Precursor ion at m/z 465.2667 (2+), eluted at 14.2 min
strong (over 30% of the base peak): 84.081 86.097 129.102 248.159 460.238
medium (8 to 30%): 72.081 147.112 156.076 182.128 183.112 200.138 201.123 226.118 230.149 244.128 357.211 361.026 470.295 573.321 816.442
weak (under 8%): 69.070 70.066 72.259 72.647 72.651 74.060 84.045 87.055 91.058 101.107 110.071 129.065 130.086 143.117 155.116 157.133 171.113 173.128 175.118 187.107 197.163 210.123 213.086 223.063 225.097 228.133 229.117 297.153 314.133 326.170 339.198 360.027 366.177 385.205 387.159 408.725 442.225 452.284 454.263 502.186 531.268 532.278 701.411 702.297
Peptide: IDKLPDTK - secure
Modifications: none; Elemental formula: C41H72N10O14; Precursor error: -4.4 ppm; Share of listed intensity explained: 69%; Cleavages seen: 6 of 7; Protein match: Lon protease (lon, A0A0K2GGH6); Location: 124-131; Neutral mass: 928.519 Da
Assignments:
m/z 70.07: immonium P
m/z 74.06: immonium T
m/z 84.08: immonium K-NH3
m/z 86.10: immonium L/I
m/z 101.11: immonium K
m/z 129.10: y1-H2O+
m/z 130.09: y1-NH3+
m/z 147.11: y1+
m/z 201.12: a2+
m/z 213.09: internal-PD
m/z 229.12: b2+
m/z 230.15: y2-H2O+
m/z 244.13: internal-DK
m/z 248.16: y2+
m/z 314.13: internal-PDT
m/z 326.17: internal-LPD
m/z 339.20: b3-H2O+
m/z 357.21: b3+
m/z 408.73: y7++
m/z 442.23: y4-H2O+
m/z 452.28: b4-H2O+
m/z 454.26: internal-DKLP
m/z 460.24: y4+
m/z 470.30: b4+
m/z 573.32: y5+
m/z 701.41: y6+
m/z 816.44: y7+

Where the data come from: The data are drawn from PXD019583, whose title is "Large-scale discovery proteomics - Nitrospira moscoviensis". Source species: Nitrospira moscoviensis. The digestion used trypsin. Spectrometer: Q Exactive.